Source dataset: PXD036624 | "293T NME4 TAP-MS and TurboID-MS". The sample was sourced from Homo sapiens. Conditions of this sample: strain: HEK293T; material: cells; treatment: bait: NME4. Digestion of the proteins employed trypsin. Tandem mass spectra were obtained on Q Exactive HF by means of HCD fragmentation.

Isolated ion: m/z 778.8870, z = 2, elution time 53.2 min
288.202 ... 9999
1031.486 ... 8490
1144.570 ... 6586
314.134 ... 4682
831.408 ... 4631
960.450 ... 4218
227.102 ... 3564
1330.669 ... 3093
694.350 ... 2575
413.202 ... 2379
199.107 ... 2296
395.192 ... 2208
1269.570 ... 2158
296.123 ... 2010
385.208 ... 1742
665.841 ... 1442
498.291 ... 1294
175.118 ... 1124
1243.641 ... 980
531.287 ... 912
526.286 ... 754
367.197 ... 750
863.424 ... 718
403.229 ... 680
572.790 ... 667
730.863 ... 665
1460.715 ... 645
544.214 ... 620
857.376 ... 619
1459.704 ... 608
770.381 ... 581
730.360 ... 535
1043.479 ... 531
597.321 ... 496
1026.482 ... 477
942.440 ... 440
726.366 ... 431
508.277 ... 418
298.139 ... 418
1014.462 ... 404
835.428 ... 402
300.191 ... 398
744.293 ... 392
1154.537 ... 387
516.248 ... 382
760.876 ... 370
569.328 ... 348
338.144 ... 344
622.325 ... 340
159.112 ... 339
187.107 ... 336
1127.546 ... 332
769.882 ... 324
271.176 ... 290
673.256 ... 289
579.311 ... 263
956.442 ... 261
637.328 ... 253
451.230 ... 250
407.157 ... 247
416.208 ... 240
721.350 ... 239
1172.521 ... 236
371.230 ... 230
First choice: PESVLAEHYQDLR
P(correct): 99%
Modifications: none
Monoisotopic mass: 1555.7631 Da
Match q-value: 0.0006
Protein: Nucleoside diphosphate kinase, mitochondrial (NME4, O00746)
Measured neutral mass: 1555.759 Da
Labelled peaks: y1 (175.12); y2 (288.20); y3 (403.23); y4 (531.29); y5 (694.35); y6 (831.41); y6^2+ (416.21); y7 (960.45); y8 (1031.49); y8^2+ (516.25); y9 (1144.57); y9^2+ (572.79); y10 (1243.64); y10^2+ (622.33); y11 (1330.67); y11^2+ (665.84); y12 (1459.70); y12^2+ (730.36); b2 (227.10); b3 (314.13); b4 (413.20); b5 (526.29); b6 (597.32); b7 (726.37); b8 (863.42); b9 (1026.48); b10 (1154.54); b11 (1269.57); y2-NH3 (271.18); y7-H2O (942.44); y8-NH3 (1014.46); y9-NH3 (1127.55); y12-H2O^2+ (721.35); b3-H2O (296.12); b4-H2O (395.19); b5-H2O (508.28); b6-H2O (579.31); a2 (199.11); a4 (385.21); a5 (498.29); a6 (569.33); a8 (835.43); p-H2O^2+ (769.88); p-NH3^2+ (770.38); int SV-CO (159.11); int SV (187.11); int SVL (300.19); int AEH (338.14); int SVLA (371.23); int YQD (407.16); int LAEH (451.23); int HYQD (544.21); y12^2+ iso1 (730.86); y12 iso1 (1460.72)